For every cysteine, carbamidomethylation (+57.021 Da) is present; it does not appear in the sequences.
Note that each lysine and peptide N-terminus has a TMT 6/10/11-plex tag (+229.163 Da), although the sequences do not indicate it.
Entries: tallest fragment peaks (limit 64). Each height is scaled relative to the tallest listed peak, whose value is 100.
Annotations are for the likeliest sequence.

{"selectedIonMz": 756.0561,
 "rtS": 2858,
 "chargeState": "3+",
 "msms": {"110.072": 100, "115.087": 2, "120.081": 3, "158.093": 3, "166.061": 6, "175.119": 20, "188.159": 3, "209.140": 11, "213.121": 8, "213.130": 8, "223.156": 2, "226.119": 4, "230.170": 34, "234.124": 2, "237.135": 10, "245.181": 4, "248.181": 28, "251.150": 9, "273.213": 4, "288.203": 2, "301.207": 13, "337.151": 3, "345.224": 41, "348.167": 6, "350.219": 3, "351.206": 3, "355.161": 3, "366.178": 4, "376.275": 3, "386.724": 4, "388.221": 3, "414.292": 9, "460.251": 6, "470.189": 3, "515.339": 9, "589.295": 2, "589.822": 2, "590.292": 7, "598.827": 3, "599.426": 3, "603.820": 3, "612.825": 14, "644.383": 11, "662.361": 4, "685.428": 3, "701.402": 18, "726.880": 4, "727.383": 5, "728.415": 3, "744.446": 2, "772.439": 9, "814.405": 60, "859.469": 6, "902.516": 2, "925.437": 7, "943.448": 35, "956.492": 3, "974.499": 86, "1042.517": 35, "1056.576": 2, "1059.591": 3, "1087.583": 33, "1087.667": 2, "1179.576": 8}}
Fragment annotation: immonium H (110.072); b8+ (974.499); y7+ (814.405); y3+ (345.224); y9+ (1042.517); y8+ (943.448); cleaved tag (230.170); b9+ (1087.583); y1+ (175.119); b5+ (701.402); b10++ (612.825); b1+ (301.207); internal-HV-CO (209.140); b4+ (644.383); internal-HV (237.135); internal-IH (251.150); b6+ (772.439); b3+ (515.339); b2+ (414.292); y10+ (1179.576); y10++ (590.292); y8-H2O+ (925.437); y4+ (460.251); b7+ (859.469); b12++ iso1 (727.383); internal-PQ (226.119); b11++ (662.361); a1+ (273.213); b12++ (726.880); internal-DIH (366.178); y1-NH3+ (158.093); internal-PQED (470.189); b8-H2O+ (956.492); internal-EPQ (355.161); internal-EPQ-H2O (337.151); a9+ (1059.591); b10-H2O++ (603.820); internal-IHV (350.219); y5+ (589.295); a6+ (744.446); internal-IH-CO (223.156); y2+ (288.203)
What it could be:
1. ALTEGASDIHVEPQEDGLR | 99%
PTMs: only the fixed ones; Formula: C93[13C]4H157N26[15N]O35; Intensity explained: 86%; Backbone bonds with an ion: 17 of 18; Observed mass: 2265.146 Da; Order taken from the database: P13-Q14

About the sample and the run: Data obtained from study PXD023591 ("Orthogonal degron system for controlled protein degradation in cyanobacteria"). Species sampled: Synechococcus elongatus PCC 7942 = FACHB-805. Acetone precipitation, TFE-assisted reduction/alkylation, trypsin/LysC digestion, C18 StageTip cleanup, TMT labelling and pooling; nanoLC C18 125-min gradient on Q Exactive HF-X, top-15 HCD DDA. Sample conditions: strain: PCC 7942; method: TMT labelling, nanoLC-MS/MS Q Exactive HF-X, HCD DDA; mixed conditions: uninduced, 2 h induced, 4 h induced degron system (3 replicates each). Cleaved with trypsin.